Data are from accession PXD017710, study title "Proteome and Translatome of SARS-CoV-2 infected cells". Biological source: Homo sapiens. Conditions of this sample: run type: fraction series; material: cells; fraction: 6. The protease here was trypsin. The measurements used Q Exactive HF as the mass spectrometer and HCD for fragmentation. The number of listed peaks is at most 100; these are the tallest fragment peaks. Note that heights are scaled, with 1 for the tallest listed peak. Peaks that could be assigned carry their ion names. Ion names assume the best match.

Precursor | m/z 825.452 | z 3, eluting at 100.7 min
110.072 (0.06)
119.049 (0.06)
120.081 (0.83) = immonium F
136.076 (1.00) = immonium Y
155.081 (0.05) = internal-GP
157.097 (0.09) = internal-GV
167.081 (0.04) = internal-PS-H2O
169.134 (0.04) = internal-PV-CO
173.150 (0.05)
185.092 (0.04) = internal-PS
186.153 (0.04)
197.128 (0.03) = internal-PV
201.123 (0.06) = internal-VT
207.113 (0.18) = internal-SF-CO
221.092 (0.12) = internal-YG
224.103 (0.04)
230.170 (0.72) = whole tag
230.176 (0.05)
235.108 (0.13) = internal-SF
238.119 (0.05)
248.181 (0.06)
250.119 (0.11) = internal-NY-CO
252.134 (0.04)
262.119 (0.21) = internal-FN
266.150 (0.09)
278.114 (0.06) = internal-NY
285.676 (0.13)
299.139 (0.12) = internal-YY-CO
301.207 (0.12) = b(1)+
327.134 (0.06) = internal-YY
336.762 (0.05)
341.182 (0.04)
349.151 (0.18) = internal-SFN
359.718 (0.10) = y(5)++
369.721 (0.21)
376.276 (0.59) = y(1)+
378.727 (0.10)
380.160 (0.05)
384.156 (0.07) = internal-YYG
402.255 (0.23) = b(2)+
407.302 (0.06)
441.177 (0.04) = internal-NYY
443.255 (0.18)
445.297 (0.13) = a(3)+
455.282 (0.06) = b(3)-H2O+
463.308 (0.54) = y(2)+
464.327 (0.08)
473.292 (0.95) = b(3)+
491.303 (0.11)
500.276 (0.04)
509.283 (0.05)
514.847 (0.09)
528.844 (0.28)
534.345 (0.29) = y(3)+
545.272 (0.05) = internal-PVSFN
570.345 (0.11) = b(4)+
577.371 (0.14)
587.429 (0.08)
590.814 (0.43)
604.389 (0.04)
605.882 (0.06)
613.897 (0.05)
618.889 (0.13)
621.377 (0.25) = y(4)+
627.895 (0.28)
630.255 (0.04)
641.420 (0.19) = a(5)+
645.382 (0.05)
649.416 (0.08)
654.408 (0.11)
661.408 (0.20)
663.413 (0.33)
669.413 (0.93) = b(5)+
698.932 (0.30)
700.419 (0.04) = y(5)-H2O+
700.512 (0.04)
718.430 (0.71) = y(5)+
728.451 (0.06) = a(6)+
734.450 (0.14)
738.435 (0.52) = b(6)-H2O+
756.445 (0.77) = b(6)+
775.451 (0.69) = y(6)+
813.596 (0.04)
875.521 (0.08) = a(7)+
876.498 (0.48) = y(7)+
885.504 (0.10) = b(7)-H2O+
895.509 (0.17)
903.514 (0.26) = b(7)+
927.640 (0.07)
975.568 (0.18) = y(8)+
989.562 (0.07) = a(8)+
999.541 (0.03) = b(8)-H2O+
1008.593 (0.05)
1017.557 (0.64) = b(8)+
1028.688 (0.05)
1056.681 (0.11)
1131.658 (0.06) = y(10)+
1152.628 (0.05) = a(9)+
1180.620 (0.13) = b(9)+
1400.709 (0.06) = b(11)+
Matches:
  (tmt)-ATAPVSFNYYGVVTGPSASK(tmt) - very strong
Monoisotopic mass: 2473.3259 Da
Intensity explained: 73%
Cleavages seen: 19 of 19
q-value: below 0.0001
Residues the ladder does not order: none